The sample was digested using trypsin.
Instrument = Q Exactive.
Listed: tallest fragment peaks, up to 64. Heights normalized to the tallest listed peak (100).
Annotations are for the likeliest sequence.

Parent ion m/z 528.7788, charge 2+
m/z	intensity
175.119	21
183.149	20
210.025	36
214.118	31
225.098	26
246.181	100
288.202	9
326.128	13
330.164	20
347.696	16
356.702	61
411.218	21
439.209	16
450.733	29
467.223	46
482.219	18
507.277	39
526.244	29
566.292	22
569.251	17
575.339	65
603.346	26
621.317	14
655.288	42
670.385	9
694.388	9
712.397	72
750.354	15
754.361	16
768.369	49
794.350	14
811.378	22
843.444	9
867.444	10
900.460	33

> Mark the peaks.
246.18 y2
575.34 y5
712.40 y6
356.70 y6++
843.44 y7
900.46 y8
450.73 y8++
214.12 b2
482.22 b4
569.25 b5
811.38 b7
694.39 y6-H2O
347.70 y6-H2O++
225.10 int. HS
326.13 int. GMH
330.16 int. SIE
467.22 int. HSIE

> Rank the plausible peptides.
[Carbamyl]-LGMHSIEVK
P(correct): 0.90
Could also be: none found

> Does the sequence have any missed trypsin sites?
No.

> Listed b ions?
b2, b4, b5 and b7.

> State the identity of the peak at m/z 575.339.
That peak, m/z 575.339, is y5: the last 5 residues (SIEVK), charge 1+.